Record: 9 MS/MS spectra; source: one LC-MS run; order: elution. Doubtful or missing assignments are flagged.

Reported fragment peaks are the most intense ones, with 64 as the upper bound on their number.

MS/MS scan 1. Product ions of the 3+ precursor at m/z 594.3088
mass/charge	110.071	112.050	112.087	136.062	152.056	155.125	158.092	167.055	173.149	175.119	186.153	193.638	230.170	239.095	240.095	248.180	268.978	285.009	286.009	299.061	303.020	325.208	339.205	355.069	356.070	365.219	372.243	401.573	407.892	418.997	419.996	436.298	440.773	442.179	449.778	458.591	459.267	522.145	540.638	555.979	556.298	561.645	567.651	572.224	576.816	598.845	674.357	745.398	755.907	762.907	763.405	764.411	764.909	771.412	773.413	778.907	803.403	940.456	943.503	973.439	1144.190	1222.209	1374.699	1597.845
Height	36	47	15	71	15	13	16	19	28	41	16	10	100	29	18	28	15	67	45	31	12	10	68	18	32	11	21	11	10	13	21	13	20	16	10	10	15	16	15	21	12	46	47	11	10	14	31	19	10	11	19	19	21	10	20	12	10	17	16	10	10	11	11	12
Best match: [TMT6plex]-SK[TMT6plex]S[Phospho]HESQLGNR, uncertain; [TMT6plex]-S[Phospho]K[TMT6plex]SHESQLGNR, outside chance
Peak labels for the leading candidate: y1 175.119, y4 459.267, y6 674.357, y7 803.403, y8 940.456, y1-NH3 158.092, b3-H3PO4²⁺ 372.243, b4-H3PO4²⁺ 440.773, parent-H3PO4³⁺ 561.645, H immonium 110.071, R-NH3 immonium 112.087, whole tag 230.170

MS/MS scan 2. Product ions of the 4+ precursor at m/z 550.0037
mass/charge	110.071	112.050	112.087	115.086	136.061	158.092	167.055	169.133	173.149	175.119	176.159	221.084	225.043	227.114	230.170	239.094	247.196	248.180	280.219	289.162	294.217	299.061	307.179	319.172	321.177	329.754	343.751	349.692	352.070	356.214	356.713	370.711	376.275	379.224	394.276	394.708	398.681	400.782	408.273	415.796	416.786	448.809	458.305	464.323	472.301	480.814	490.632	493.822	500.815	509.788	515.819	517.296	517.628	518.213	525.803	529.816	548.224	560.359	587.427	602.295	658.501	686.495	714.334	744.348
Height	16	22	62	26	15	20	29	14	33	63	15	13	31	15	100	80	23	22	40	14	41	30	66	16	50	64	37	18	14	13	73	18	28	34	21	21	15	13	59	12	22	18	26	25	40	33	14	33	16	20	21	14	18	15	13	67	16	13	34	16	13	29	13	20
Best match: unknown

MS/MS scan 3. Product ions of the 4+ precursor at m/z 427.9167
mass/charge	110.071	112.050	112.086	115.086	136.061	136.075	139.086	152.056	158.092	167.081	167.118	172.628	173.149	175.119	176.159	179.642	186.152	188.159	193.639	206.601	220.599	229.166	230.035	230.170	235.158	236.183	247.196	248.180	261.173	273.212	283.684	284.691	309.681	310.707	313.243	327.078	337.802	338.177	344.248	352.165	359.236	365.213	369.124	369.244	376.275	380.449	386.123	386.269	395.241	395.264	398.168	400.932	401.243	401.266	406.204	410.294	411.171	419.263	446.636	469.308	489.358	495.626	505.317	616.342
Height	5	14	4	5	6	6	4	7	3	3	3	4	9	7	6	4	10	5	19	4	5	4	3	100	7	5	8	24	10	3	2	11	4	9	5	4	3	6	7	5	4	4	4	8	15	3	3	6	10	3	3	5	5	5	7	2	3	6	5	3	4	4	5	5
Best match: unidentified

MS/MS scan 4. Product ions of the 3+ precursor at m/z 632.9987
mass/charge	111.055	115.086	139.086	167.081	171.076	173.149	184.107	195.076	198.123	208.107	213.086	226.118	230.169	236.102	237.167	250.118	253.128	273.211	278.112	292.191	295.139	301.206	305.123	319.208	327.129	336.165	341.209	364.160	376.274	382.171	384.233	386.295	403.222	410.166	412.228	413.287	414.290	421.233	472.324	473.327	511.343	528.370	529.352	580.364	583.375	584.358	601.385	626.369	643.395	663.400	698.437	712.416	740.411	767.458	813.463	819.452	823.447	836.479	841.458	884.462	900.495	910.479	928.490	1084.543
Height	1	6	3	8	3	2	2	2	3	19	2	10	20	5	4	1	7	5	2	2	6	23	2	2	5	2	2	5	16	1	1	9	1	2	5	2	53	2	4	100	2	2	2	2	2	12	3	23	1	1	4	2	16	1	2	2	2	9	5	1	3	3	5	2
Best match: no reliable match

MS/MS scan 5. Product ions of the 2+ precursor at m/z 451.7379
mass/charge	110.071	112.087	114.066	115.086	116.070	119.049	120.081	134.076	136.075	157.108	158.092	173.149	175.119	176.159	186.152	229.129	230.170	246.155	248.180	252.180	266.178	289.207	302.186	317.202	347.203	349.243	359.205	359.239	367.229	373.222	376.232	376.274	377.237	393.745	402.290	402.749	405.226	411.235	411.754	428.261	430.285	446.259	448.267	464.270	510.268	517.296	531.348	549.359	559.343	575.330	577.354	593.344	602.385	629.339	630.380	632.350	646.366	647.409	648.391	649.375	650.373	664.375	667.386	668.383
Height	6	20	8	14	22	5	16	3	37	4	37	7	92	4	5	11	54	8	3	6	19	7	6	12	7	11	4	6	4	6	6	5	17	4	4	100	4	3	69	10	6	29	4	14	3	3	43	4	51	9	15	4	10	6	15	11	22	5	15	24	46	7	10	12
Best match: [Acetyl]-GAAGSSALAR, outside chance
Peak labels: y1 175.119, y2 246.155, y3 359.239, y4 430.285, y1-H2O 157.108, y1-NH3 158.092, y2-NH3 229.129, R-NH3 immonium 112.087

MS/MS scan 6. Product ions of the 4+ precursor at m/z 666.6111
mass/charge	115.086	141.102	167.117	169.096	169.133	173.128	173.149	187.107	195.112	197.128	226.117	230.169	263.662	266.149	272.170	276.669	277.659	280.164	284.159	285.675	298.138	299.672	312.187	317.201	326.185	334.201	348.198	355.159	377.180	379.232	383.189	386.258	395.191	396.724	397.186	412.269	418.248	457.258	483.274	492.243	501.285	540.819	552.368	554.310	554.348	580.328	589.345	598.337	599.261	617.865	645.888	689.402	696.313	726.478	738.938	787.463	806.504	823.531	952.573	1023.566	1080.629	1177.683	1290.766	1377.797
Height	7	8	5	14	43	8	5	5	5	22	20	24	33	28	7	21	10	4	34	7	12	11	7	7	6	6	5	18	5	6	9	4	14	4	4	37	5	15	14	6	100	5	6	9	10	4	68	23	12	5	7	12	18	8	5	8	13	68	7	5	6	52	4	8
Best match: no confident match

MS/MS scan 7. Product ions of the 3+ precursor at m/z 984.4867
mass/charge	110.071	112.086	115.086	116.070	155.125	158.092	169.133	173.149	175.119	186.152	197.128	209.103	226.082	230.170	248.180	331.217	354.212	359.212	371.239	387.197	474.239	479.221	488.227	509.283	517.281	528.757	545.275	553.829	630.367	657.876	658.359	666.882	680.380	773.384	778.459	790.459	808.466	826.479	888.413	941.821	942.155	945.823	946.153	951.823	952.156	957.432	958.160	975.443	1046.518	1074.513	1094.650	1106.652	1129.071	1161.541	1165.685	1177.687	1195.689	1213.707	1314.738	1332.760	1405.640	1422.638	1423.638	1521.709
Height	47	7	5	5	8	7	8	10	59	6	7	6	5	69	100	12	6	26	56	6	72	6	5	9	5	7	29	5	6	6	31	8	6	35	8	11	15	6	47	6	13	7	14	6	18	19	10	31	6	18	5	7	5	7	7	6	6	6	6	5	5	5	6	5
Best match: unknown

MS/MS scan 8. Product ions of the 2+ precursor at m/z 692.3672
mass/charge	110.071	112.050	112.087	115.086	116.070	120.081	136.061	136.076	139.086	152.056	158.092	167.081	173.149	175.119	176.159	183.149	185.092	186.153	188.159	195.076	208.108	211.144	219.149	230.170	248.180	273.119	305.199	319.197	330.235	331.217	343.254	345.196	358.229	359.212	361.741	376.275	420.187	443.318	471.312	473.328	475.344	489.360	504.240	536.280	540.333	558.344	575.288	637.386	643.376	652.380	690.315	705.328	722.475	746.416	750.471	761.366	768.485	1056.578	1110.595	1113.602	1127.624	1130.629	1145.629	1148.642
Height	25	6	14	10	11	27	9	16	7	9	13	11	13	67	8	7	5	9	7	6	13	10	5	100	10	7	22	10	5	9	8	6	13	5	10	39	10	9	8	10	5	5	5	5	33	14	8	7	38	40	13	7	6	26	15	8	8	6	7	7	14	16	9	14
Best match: not identified

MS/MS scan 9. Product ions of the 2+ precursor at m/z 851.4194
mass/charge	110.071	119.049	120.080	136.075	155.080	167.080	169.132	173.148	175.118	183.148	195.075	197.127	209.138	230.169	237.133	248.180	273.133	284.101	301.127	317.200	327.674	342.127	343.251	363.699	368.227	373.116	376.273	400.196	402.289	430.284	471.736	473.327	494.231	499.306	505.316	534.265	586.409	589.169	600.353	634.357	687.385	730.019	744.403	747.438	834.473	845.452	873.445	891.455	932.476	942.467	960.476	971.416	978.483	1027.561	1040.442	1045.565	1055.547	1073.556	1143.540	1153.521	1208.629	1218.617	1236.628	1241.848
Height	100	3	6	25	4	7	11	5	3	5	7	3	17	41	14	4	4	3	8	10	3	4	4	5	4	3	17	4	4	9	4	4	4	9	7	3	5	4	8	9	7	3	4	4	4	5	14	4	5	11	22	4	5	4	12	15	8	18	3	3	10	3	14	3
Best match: unidentified

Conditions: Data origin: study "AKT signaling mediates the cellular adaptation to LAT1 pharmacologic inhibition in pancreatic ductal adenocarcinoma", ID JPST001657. Organism: Homo sapiens. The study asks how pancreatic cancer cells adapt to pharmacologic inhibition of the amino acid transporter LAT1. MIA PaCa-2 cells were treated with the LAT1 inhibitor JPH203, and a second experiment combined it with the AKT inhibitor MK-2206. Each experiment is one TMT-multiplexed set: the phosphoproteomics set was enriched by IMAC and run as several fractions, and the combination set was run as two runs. The digesting enzyme was trypsin. Instrument: Q Exactive.